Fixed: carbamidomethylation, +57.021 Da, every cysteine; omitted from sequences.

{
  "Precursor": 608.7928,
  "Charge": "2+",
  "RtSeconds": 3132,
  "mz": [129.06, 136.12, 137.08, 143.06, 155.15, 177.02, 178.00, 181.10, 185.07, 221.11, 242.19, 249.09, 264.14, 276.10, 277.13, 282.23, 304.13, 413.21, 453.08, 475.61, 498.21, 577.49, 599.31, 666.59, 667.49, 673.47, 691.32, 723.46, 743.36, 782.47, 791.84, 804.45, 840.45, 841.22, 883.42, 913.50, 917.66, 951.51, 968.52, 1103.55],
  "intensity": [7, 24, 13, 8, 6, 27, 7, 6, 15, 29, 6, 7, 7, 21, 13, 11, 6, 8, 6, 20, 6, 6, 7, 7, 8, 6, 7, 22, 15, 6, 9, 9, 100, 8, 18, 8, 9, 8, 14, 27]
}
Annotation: y(1) at 185.07, y(2) at 282.23, y(3) at 413.21, y(4) at 599.31, y(6) at 743.36, y(7) at 840.45, y(8) at 968.52, b(2) at 249.09, b(7) at 804.45, y(2)-18 at 264.14, y(8)-17 at 951.51, a(2) at 221.11
Candidate: TFQPGSWMPR[+10.0083], probability 99%
PTMs: a heavy SILAC label on R10; Molecular formula: C49[13C]6H79N11[15N]4O14S; Calculated mass: 1215.5734 Da; Error: -2.0 ppm; Intensity explained: 42%; Bond coverage: 7 of 9; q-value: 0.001; Source protein: NADH dehydrogenase [ubiquinone] 1 alpha subcomplex assembly factor 2 (NDUFAF2, Q8N183); Location: 153-162; Measured neutral mass: 1215.571 Da; Order taken from the database: T1-F2, G5-S6

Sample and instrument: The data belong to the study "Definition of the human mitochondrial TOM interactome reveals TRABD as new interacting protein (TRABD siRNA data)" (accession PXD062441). The specimen is from Homo sapiens. Sample details: strain: HEK293 Flp-In T-REx; material: whole cell lysate; medium: SILAC DMEM high glucose with 10% dialyzed FBS; time: 72 h after siRNA transfection; silac mix: TRABD siRNA versus non-targeting siRNA. The proteins were cleaved with trypsin. Run on Orbitrap Ascend, fragmented with HCD. The fragment scans are low resolution (about ±0.5 m/z).